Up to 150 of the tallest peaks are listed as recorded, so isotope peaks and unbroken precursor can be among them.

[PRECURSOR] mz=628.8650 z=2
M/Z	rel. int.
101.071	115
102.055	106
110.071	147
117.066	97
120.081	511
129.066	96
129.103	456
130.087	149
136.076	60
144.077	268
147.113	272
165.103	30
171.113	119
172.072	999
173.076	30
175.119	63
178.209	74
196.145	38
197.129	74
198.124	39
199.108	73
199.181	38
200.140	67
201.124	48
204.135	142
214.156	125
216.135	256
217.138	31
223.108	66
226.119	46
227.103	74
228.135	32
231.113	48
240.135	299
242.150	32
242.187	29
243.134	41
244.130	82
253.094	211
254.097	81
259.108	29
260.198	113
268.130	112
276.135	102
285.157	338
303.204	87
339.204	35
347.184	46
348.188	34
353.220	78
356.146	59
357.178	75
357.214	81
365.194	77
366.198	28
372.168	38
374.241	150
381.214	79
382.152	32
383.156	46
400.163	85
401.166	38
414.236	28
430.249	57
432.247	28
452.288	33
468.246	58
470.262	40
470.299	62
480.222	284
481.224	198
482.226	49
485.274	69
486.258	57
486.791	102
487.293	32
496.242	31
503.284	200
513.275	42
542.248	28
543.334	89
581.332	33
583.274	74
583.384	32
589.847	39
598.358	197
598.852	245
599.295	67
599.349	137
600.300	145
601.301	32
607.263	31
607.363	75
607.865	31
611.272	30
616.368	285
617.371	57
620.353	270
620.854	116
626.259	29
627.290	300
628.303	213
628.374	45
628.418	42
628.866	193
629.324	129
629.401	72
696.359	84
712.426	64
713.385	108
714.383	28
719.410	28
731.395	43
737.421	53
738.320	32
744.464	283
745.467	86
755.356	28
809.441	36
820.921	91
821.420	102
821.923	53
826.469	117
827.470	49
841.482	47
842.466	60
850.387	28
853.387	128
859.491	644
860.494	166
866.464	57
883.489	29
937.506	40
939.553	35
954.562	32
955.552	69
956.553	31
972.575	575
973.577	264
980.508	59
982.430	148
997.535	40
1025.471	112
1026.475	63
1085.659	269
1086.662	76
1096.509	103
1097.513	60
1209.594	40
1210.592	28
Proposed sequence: (+42.01)-ELKN(+0.98)LLNELK
Estimated probability: 0.80
Also possible: (+42.01)-ELKN(+0.98)LLENLK, 0.10
What each peak is (best match):
- 102.055: imm. E
- 129.103: y1-H2O
- 130.087: y1-NH3
- 147.113: y1
- 242.187: y2-H2O
- 260.198: y2
- 357.178: internal LNE
- 357.214: internal LKN(+0.98)
- 470.262: internal LLNE
- 470.299: internal LKN(+0.98)L
- 485.274: y4-H2O
- 486.258: y4-NH3
- 486.791: y8++
- 487.293: y8++ isotope
- 503.284: y4
- 543.334: y9++
- 598.358: y5-H2O
- 616.368: y5
- 617.371: y5 isotope
- 620.353: p-NH3++
- 620.854: p-NH3++ isotope
- 628.866: p++
- 712.426: y6-NH3
- 826.469: y7-H2O
- 827.470: y7-H2O isotope
- 954.562: y8-H2O
- 955.552: y8-NH3
- 956.553: y8-NH3 isotope
- 972.575: y8
- 973.577: y8 isotope
- 1085.659: y9
- 1086.662: y9 isotope

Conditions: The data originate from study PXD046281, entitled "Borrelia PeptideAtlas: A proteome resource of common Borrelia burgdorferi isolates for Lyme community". Organism(s): Borreliella burgdorferi. Experimental condition: run type: fraction series; strain: B31-5A4; extract: total proteome, high pH reversed-phase fractionation; fraction: fraction 3.